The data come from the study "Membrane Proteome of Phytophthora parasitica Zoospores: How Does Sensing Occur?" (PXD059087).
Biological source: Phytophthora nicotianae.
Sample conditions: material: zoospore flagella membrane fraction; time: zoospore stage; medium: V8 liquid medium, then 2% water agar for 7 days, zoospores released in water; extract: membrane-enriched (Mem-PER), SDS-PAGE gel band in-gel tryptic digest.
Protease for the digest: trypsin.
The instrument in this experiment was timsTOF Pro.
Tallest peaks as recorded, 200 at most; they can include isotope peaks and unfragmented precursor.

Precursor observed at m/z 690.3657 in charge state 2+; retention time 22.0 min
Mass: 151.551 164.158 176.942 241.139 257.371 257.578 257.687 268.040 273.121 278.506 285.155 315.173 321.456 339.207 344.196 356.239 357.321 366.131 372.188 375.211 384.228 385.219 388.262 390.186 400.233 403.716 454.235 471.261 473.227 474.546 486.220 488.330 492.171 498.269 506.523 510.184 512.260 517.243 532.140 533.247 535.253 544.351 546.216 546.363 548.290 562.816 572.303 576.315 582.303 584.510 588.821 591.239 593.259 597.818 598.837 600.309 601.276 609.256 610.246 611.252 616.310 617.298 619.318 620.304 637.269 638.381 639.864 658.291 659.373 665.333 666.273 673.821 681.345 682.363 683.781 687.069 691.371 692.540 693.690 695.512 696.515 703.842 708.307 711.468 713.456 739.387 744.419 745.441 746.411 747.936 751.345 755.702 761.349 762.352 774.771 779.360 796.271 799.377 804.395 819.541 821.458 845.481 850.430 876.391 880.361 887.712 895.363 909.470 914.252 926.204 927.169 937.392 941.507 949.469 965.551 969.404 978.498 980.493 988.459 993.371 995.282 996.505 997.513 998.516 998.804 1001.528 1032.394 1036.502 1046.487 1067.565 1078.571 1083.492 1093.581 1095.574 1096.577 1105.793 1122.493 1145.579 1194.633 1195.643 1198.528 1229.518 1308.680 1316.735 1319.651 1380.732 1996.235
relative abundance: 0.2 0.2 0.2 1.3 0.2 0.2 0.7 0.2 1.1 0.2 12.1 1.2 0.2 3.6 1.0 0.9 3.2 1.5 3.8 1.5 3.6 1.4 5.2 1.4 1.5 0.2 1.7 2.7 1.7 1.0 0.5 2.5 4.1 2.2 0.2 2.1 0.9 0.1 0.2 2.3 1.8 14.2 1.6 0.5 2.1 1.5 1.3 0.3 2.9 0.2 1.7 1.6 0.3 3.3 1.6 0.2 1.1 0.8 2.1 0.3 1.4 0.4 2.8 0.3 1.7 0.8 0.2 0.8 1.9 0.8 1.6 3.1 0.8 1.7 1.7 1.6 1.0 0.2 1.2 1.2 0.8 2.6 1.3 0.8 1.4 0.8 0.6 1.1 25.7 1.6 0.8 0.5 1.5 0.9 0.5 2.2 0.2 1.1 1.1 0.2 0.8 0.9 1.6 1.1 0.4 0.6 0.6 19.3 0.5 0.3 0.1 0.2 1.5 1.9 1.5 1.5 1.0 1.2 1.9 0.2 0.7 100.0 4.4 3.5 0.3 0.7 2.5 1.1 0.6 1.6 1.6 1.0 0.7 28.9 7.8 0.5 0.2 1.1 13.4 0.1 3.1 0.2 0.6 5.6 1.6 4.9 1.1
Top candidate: ANVVSYSDGVGLAK, probability 0.99
Molecular formula: C60H98N16O21; Precursor error: +5.5 ppm; Precursor neutral mass: 1378.717 Da
Ions assigned:
285.155  b3
366.131  internal YSD
384.228  b4
388.262  y4
454.235  b5-17
471.261  b5
544.351  y6
548.290  y11^2
588.821  y12-18^2
597.818  y12^2
616.310  b6-18
617.298  b6-17
659.373  y7
746.411  y8
876.391  b9-17
909.470  y9
978.498  y10-18
996.505  y10
997.513  y10 13C
998.516  y10 13C2
1095.574  y11
1096.577  y11 13C
1194.633  y12
1195.643  y12 13C
1308.680  y13